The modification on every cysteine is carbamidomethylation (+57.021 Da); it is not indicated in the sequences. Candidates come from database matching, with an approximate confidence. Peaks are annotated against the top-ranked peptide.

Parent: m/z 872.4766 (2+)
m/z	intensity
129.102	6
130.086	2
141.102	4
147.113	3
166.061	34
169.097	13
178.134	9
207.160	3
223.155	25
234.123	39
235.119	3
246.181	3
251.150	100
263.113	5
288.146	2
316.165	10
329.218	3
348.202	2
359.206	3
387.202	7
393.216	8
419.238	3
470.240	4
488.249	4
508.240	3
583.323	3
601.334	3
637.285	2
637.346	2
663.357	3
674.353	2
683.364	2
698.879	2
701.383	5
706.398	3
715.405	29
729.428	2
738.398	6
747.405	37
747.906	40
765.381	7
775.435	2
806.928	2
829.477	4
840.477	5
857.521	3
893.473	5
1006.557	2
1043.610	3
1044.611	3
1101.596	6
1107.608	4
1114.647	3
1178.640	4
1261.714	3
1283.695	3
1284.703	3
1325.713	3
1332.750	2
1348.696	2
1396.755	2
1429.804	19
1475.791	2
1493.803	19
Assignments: 147.113 is y1 | 246.181 is y2 | 393.216 is y3 | 508.240 is y4 | 637.285 is y5 | 765.381 is y6 | 893.473 is y7 | 1006.557 is y8 | 1107.608 is y9 | 1178.640 is y10 | 1325.713 is y11 | 663.357 is y11++ | 1396.755 is y12 | 698.879 is y12++ | 1493.803 is y13 | 747.405 is y13++ | 251.150 is b2 | 348.202 is b3 | 419.238 is b4 | 637.346 is b6 | 738.398 is b7 | 129.102 is y1-H2O | 130.086 is y1-NH3 | 329.218 is y3-CH4SO | 701.383 is y6-CH4SO | 829.477 is y7-CH4SO | 1043.610 is y9-CH4SO | 1114.647 is y10-CH4SO | 1261.714 is y11-CH4SO | 1332.750 is y12-CH4SO | 1429.804 is y13-CH4SO | 1475.791 is y13-H2O | 715.405 is y13-CH4SO++ | 806.928 is y14-H2O++ | 223.155 is a2 | 840.477 is precursor-CH4SO++ | 141.102 is int(PA-CO) | 169.097 is int(PA) | 235.119 is int(HP) | 316.165 is int(PAF) | 387.202 is int(PAFA) | 488.249 is int(PAFAT) | 601.334 is int(PAFATL) | 747.906 is y13++ 13C | 1044.611 is y9-CH4SO 13C
Suggested sequence: LHPAFATLKKEDM(+15.99)VK
Confidence: confident
Other contenders: none in contention
Modifications: oxidation on M13
Chemical formula: C79H130N20O22S
Monoisotopic mass: 1742.9389 Da
Precursor mass error: -0.2 ppm
Explained intensity: 76%
Backbone bonds with an ion: 13 of 14
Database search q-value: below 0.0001
Source protein: Exported protein (VSAL_I0356, B6EL36)
Organism: Aliivibrio salmonicida

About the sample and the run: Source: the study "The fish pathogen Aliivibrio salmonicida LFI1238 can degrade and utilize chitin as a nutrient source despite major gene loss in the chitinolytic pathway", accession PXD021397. The sample material stems from Aliivibrio salmonicida LFI1238. Sample details: strain: LFI1238; medium: minimal medium with 1% beta-chitin as sole carbon source; time: mid-exponential phase. The digesting enzyme was trypsin. MS/MS on Q Exactive, fragmentation by HCD.